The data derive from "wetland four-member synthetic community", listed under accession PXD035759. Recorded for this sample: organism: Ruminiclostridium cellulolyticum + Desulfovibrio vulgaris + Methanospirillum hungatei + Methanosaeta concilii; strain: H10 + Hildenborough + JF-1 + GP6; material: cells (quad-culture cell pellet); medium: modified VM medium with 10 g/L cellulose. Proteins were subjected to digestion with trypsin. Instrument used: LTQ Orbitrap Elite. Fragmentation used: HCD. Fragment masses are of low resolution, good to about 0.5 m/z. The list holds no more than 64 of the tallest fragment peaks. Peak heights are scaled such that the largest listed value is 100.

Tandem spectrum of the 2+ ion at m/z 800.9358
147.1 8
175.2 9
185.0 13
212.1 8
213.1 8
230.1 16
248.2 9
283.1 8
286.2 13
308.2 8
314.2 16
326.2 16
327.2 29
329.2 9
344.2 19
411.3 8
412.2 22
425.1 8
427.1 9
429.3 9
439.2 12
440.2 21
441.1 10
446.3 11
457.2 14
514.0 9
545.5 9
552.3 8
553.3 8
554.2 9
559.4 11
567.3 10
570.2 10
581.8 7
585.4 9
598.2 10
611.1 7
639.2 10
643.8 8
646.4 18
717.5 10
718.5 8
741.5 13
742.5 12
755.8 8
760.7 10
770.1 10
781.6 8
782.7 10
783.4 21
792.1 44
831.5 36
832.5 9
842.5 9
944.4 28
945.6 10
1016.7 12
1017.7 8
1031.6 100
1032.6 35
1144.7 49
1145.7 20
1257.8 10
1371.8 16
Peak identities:
- y1 +R, 175.2
- y4 +EAA, 446.3
- y5 +I, 559.4
- y6 +S, 646.4
- y7 +A, 717.5
- y8 +N, 831.5
- y9 +L, 944.4
- y10 +S, 1031.6
- y11 +L, 1144.7
- y12 +L, 1257.8
- y13 +N, 1371.8
- b2 +QT, 230.1
- b3 +N, 344.2
- b4 +L, 457.2
- b5 +L, 570.2
- b2-H2O, 212.1
- b2-NH3, 213.1
- b3-H2O, 326.2
- b3-NH3, 327.2
- b4-H2O, 439.2
- b4-NH3, 440.2
- b5-H2O, 552.3
- b5-NH3, 553.3
- a4 or y4-NH3, 429.3
- prec-H2O++, 792.1
- y8 iso1, 832.5
- y9 iso1, 945.6
- y10 iso1, 1032.6
- y11 iso1, 1145.7
Candidate peptides:
* QTNLLSLNASIEAAR | 99%
Elemental formula: C67H117N21O24; Calculated mass: 1599.8580 Da; Precursor mass error: -0.6 ppm; Matched intensity: 63%; Backbone bonds with an ion: 11 of 14; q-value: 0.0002; Neutral mass: 1599.857 Da